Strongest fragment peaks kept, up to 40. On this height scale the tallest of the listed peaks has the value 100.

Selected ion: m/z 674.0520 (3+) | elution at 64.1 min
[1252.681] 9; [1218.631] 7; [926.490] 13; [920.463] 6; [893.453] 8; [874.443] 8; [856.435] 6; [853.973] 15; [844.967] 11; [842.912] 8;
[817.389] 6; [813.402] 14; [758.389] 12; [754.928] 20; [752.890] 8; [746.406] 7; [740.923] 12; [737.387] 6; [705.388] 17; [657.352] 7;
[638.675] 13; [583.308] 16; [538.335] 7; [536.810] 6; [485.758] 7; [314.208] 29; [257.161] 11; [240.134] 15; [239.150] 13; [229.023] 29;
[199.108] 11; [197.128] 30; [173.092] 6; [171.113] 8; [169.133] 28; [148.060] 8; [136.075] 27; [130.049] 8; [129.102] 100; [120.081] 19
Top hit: KQPLATQKDLTGQVPTPVV
Confidence: good
Chemical formula: C90H154N24O28
Calculated monoisotopic mass: 2019.1364 Da
Mass error: -1.1 ppm
Share of listed intensity explained: 28%
Measured neutral mass: 2019.134 Da
Peak assignments: 120.08 is b2-H2O 2+, 239.15 is b2-H2O, 240.13 is b2-NH3, 257.16 is b2, 314.21 is y3, 538.34 is b5, 705.39 is b13 2+, 746.41 is b14-NH3 2+, 754.93 is b14 2+, 844.97 is b16-H2O 2+, 853.97 is b16 2+

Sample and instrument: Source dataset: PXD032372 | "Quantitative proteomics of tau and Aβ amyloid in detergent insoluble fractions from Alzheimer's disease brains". The biological material was derived from Homo sapiens. Experimental condition: material: frontal cortex; clinical group: Alzheimer's disease. The protease used was Lys-N. Peptides were fragmented with HCD and the spectra were recorded on Orbitrap Eclipse.